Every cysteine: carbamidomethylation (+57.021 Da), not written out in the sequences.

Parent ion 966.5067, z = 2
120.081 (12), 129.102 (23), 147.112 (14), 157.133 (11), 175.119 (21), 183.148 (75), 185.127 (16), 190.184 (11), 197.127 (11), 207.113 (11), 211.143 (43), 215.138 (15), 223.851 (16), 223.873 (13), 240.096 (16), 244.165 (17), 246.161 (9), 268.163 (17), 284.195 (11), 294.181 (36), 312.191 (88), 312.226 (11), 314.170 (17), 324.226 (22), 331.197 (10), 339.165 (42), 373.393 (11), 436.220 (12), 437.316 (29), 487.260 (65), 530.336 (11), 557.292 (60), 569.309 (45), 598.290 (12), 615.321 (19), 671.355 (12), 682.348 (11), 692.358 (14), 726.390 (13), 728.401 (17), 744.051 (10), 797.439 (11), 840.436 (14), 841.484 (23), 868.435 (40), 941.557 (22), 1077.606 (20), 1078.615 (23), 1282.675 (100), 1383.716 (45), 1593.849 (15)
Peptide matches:
- [-17.0265]-QQVPITPVSQWKPESPK 99%
Modifications: cyclisation to pyroglutamate on the N-terminus; Chemical formula: C89H138N22O26; Calculated mass: 1931.0153 Da; Precursor error: -8.5 ppm; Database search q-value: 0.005; Species: Mus musculus
Fragment ions: 147.112: y1 | 244.165: y2 | 331.197: y3 | 557.292: y5 | 1282.675: y11 | 1383.716: y12 | 692.358: y12²⁺ | 1593.849: y14 | 797.439: y14²⁺ | 240.096: b2 | 339.165: b3 | 436.220: b4 | 129.102: y1-H2O | 314.170: y3-NH3 | 294.181: int PIT-H2O | 312.191: int PIT | 726.390: int PVSQWK

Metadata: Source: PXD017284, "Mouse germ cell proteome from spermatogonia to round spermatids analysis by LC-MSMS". Organism of origin: Mus musculus. Recorded for this sample: material: male germ cells; fraction: fraction 5. Enzyme used for proteolysis: trypsin. Instrument: Q Exactive HF, HCD.